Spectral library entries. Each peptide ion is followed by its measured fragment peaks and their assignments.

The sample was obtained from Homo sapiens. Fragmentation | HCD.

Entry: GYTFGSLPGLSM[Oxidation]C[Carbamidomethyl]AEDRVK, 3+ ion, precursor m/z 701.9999
(110.072 5) (120.081 38)[imm F] (129.102 9)[y1-H2O] (130.065 4) (130.086 4)[y1-NH3]
(132.080 4) (136.076 48)[imm Y] (147.113 6)[y1] (155.081 12)[internal PG] (159.091 8)
(173.128 4) (175.086 9) (175.119 4) (175.144 4) (185.164 4)
(187.087 3) (193.097 85)[a2] (203.117 5) (205.096 5)[internal FG] (213.159 3)
(219.149 7) (221.092 37)[b2] (221.128 39)[internal TF-CO] (231.112 4)[internal TF-H2O] (239.113 7)
(240.135 8) (240.171 4) (247.143 18) (249.123 12)[internal TF] (268.164 7)[internal LPG]
(274.119 8)[internal FGS-H2O] (276.134 6) (288.134 5) (292.129 12)[internal FGS] (304.129 27)[b3-H2O]
(306.163 7) (322.139 20)[b3] (334.153 4) (337.185 4) (348.722 5)
(359.207 3) (360.230 8) (375.165 5) (377.221 5) (387.203 3)
(393.164 3) (402.281 17)[y3] (423.201 10) (425.762 4) (448.266 5)
(451.198 3)[b4-H2O] (488.249 4) (507.293 3) (517.310 6)[y4] (548.350 3)
(556.242 7)[y9^2] (567.238 4) (573.322 3) (595.320 3) (616.773 4)
(625.775 6) (641.299 5)[y11^2] (646.358 5)[y5] (648.822 3) (657.827 44)[y12-CH4SO^2]
(666.357 5) (680.820 9)[y12-H2O^2] (689.825 100)[y12^2] (708.337 6)[b7-H2O] (714.372 5)[y13-CH4SO^2]
(717.390 6)[y6] (746.367 12)[y13^2] (753.462 3) (765.424 3) (786.393 11)[y15-CH4SO^2]
(789.881 4)[y14^2] (818.393 27)[y15^2] (850.515 13) (859.930 7)[y16-CH4SO^2] (860.416 5)
(877.417 8)[y7] (891.928 10)[y16^2] (895.522 14) (942.439 4) (942.955 3)
(945.536 3) (960.455 4)[y8-CH4SO] (977.372 3) (981.491 4) (1005.524 3)
(1024.455 4)[y8] (1047.485 9)[y9-CH4SO] (1068.530 14) (1111.478 11)[y9] (1138.619 3)
(1139.623 3) (1217.597 4)[y11-CH4SO] (1281.588 3)[y11] (1314.649 16)[y12-CH4SO] (1378.645 19)[y12]
Match confidence: 99%

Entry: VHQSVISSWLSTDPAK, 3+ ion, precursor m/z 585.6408
(101.072 5)[imm Q] (104.053 4) (109.295 3) (110.071 53)[imm H] (114.378 3)
(120.081 27) (129.102 13)[y1-H2O] (130.066 24) (130.087 4)[y1-NH3] (132.081 14)
(136.076 25) (136.217 3) (141.102 4)[internal PA-CO] (144.589 3) (147.113 21)[y1]
(152.082 3) (153.065 3) (159.092 100)[imm W] (163.648 3) (166.061 7)
(169.096 4)[internal PA] (173.129 5) (180.076 5) (181.138 8) (181.154 4)
(185.128 3) (187.087 13) (187.109 4)[internal SV] (201.124 4)[y2-NH3] (211.086 4)
(218.150 6)[y2] (221.128 5) (229.118 4) (235.124 4) (237.134 17)[b2]
(246.124 4) (251.149 4) (262.153 4) (293.867 4) (315.202 86)[y3]
(333.668 5) (343.137 4) (365.191 13)[b3] (381.152 4) (390.201 4)
(430.228 4)[y4] (434.212 4)[b4-H2O] (444.799 3) (452.227 6)[b4] (531.276 13)[y5]
(533.280 24)[b5-H2O] (551.295 26)[b5] (552.290 4) (567.295 4) (618.307 78)[y6]
(645.126 4) (652.857 4) (664.374 14)[b6] (731.391 45)[y7] (734.390 4)[b7-NH3]
(751.401 15)[b7] (757.399 4) (758.883 4) (780.391 7) (802.411 19)
(808.405 7) (820.424 18)[b8-H2O] (838.451 5) (917.464 6)[y8] (961.536 6)
(1004.508 6)[y9] (1006.509 7)[b9-H2O] (1008.536 5) (1022.414 4) (1384.927 4)
(1646.270 4)
Match confidence: 99%

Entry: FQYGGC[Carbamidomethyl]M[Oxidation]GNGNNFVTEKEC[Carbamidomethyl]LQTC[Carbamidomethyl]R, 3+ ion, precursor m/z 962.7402
(120.081 100)[imm F] (129.102 8) (133.043 4)[imm C(cam)] (136.075 9)[imm Y] (138.055 2)
(165.102 47) (168.065 1) (175.118 6)[y1] (186.091 2) (204.086 2)
(221.092 3)[internal YG] (240.133 2) (242.081 6) (248.139 4)[a2] (259.107 20)[b2-NH3]
(262.118 1)[internal NF] (264.133 2)[internal QY-CO] (275.078 2)[internal GGC[Carbamidomethyl]] (276.133 75)[b2] (278.114 2)[internal YGG]
(292.129 2)[internal QY] (295.139 2) (331.106 1) (335.148 4)[y2] (376.164 1)[internal NNF]
(377.144 2) (389.146 1) (394.175 1) (406.171 1)[internal QYGG] (410.148 2)
(422.172 1)[b3-NH3] (430.190 2) (436.196 10)[y3] (438.142 1)[internal YGGC[Carbamidomethyl]] (439.197 6)[b3]
(479.191 2)[b4-NH3] (521.178 2) (547.755 6)[y8^2] (564.255 9)[y4] (585.180 1)
(603.271 1)[y9-H2O^2] (612.281 2)[y9^2] (659.237 1) (662.801 10)[y10^2] (677.338 5)[y5]
(712.336 5)[y11^2] (732.272 2) (785.870 3)[y12^2] (801.418 4) (837.368 15)[y6]
(842.888 2)[y13^2] (849.690 2) (850.036 3) (865.687 2) (871.028 5)[y22^3]
(886.712 1) (899.905 2)[y14^2] (907.710 1) (919.417 1)[y15-H2O^2] (928.424 9)[y15^2]
(930.065 2) (945.411 1) (951.397 3) (953.455 2) (966.410 18)[y7]
(985.442 4)[y16^2] (1005.449 4)[y17-NH3^2] (1013.956 13)[y17^2] (1046.960 1) (1055.473 5)[y18-CH4SO^2]
(1077.468 1) (1078.961 2)[y18-NH3^2] (1087.471 6)[y18^2] (1094.505 11)[y8] (1124.419 1)
(1135.486 2)[y19-CH4SO^2] (1163.995 4)[y20-CH4SO^2] (1167.493 2)[y19^2] (1179.490 1) (1183.994 3)
(1187.490 2)[y20-NH3^2] (1188.449 1) (1192.513 9) (1196.003 4)[y20^2] (1215.510 2)[y21-H2O^2]
(1215.999 4)[y21-NH3^2] (1223.549 7)[y9] (1224.521 15) (1225.991 4) (1265.537 3)
(1274.048 12)[y22-CH4SO^2] (1288.517 2) (1297.027 1)[y22-H2O^2] (1297.539 3)[y22-H2O^2 iso1] (1306.049 13)[y22^2]
(1324.595 21)[y10] (1423.666 7)[y11] (1570.730 3)[y12] (1684.771 1)[y13] (1855.835 1)[y15]
Match confidence: 99%

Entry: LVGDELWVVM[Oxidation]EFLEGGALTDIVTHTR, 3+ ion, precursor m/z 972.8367
(120.081 24)[imm F] (129.103 7) (136.076 7) (159.092 14)[imm W] (173.057 7)[internal GD]
(175.120 13)[y1] (185.165 100)[a2] (213.160 42)[b2] (243.134 13)[internal EL] (270.059 13)
(270.181 7)[b3] (272.125 12)[internal VGD] (276.168 22)[y2] (277.086 15)[internal M[Oxidation]E] (286.156 7)[internal WV]
(302.099 26)[internal GDE] (376.156 16)[internal VM[Oxidation]E] (385.211 14)[b4] (401.168 8)[internal VGDE] (413.228 23)[y3]
(415.184 32)[internal GDEL] (424.154 14)[internal M[Oxidation]EF] (454.304 7) (469.233 10) (471.755 11)[y8^2]
(475.222 10)[internal VVM[Oxidation]E] (486.260 14) (496.242 14)[b5-H2O] (510.266 7) (514.271 64)[y4]
(523.225 13)[internal VM[Oxidation]EF] (528.274 17) (537.238 8)[internal M[Oxidation]EFL] (573.273 8) (582.319 8)
(599.340 9)[a6] (601.253 7) (601.326 10) (601.821 14) (609.330 11)[b6-H2O]
(613.344 43)[y5] (620.839 11)[y12^2] (627.341 22)[b6] (655.313 11) (661.301 7)
(682.321 9) (685.360 12)[y13^2] (700.333 21) (714.358 8) (726.427 37)[y6]
(735.373 8) (742.398 9) (768.405 5) (785.427 11)[a7] (799.398 12)
(813.416 29)[b7] (815.435 17)[y15^2] (841.453 35)[y7] (879.957 10)[y16^2] (912.490 27)[b8]
(921.465 9) (936.433 10) (937.385 12) (942.503 69)[y8] (953.472 21)[y17^2]
(954.495 31) (955.443 24) (956.459 15) (971.012 12)[y18-CH4SO^2] (1003.010 50)[y18^2]
(1011.554 12)[b9] (1020.556 16) (1021.036 15) (1044.036 7)[y19-NH3^2] (1052.546 40)[y19^2]
(1055.586 46)[y9] (1113.582 16)[y20-CH4SO^2] (1126.638 17) (1127.623 9) (1137.582 9)
(1145.584 47)[y20^2] (1146.085 73)[y20^2 iso1] (1183.650 26)[y11] (1201.635 12) (1202.121 15)[y21^2]
(1202.638 28) (1216.671 8) (1235.136 8) (1240.670 88)[y12] (1287.647 13)[b11]
(1320.669 15)[y24-CH4SO^2] (1344.193 8) (1344.667 9) (1352.676 45)[y24^2] (1369.717 60)[y13]
(1434.725 8) (1482.798 28)[y14] (1484.792 8) (1629.860 11)[y15] (1758.906 7)[y16]
Match confidence: 99%

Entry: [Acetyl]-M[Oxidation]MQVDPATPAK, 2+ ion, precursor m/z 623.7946
(110.072 4) (116.071 3) (120.081 14) (129.102 16)[y1-H2O] (130.086 4)[y1-NH3]
(136.076 8) (145.978 2) (147.113 6)[y1] (149.074 6) (155.332 2)
(159.843 3) (162.031 2) (162.059 3)[a1] (167.056 5) (173.092 6)[internal AT]
(175.120 12) (185.093 4)[internal DP-CO] (185.165 8) (190.053 100)[b1] (201.088 5)
(206.263 3) (213.088 3)[internal DP] (213.992 3) (218.150 5)[y2] (225.043 8)
(239.096 31) (255.019 3) (255.145 4) (260.107 47)[internal MQ] (262.881 3)
(264.982 4) (270.146 4)[internal PAT] (272.172 36) (274.014 3) (284.009 7)
(284.161 6)[y6-NH3^2] (292.130 4) (295.103 17) (297.030 7) (299.062 6)
(300.836 3) (313.026 4) (315.203 76)[y3] (321.093 6)[b2] (338.119 6)
(359.173 7)[internal MQV] (369.121 6) (401.217 6) (404.401 7) (416.251 6)[y4]
(449.153 5)[b3] (454.749 6)[y9-H2O^2] (454.969 4) (457.176 4) (473.934 5)
(474.201 6)[internal MQVD] (496.992 6) (509.249 5) (530.260 14) (548.218 5)[b4]
(552.184 4) (566.331 5)[y6-H2O] (584.342 74)[y6] (591.283 6) (592.309 5)
(612.306 5) (673.306 5) (677.329 25) (699.367 35)[y7] (743.343 7)
(798.439 36)[y8] (806.374 8) (807.373 19) (810.668 5) (877.405 7)
(909.481 6) (926.496 14)[y9] (945.477 6) (950.479 4) (1034.498 8)
(1057.532 19)[y10]
Match confidence: 99%